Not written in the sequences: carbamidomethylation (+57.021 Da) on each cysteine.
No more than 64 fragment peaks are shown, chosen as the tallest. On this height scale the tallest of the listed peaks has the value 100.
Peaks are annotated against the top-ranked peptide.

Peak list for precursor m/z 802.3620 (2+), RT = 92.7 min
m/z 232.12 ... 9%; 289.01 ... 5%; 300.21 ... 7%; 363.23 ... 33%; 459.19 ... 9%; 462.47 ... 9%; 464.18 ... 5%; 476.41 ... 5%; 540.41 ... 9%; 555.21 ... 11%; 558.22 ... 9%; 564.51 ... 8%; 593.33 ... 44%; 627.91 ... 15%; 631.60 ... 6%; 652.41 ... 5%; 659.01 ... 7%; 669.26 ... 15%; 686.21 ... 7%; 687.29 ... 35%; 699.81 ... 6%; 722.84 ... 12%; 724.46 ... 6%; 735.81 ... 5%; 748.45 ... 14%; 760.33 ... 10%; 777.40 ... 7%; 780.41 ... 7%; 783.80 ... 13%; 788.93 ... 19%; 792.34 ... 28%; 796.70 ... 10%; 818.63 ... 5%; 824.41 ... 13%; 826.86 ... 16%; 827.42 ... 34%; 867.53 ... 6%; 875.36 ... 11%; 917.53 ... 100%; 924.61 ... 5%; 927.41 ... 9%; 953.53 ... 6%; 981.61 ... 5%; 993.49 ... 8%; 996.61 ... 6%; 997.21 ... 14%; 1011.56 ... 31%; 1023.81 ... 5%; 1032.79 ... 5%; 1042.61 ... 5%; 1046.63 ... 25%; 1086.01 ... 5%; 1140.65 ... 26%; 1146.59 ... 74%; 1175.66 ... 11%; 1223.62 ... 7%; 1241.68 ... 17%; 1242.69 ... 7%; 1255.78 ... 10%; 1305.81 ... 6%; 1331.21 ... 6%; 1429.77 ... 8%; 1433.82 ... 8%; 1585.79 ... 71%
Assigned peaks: y2 +GR = 232.12; y3 +M = 363.23; y4 +V = 462.47; y5 +M = 593.33; y8 +PNI = 917.53; y8^2 = 459.19; y9 +E = 1046.63; y10 +E = 1175.66; y12 +EE = 1433.82; b3 +AVE = 300.21; b5 +EE = 558.22; b6 +E = 687.29; b9 +PNI = 1011.56; b11 +MV = 1241.68; b13 +MG = 1429.77; b5-H2O = 540.41; b6-H2O = 669.26; b9-H2O = 993.49; b11-H2O = 1223.62; b11 13C = 1242.69
First choice: AVEEEEPNIMVMGR
Assignment confidence: almost certain, 99%
Mods: none; Formula: C66H110N18O24S2; Theoretical neutral mass: 1602.7382 Da; Precursor error: -17.9 ppm; Backbone bonds with an ion: 10 of 13; Species: Desulfonema magnum

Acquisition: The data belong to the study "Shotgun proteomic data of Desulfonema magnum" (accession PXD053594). Organism: Desulfonema magnum str. Montpellier. The study asks how the sulfate-reducing Desulfobacteraceae family achieves its broad substrate range, using proteogenomics of six representative species grown on many substrates. This dataset holds shotgun proteomes of Desulfonema magnum cells grown with different single organic substrates (aliphatic acids and aromatic compounds), one run per substrate here. Recorded for this sample: material: cells; medium: fumarate; extract: whole-cell lysate, in-solution tryptic digest (shotgun). Enzymatic digestion was performed using trypsin. Instrument used: Bruker Daltonics amaZon series. Fragments were measured at unit resolution, so match them within 0.5 m/z.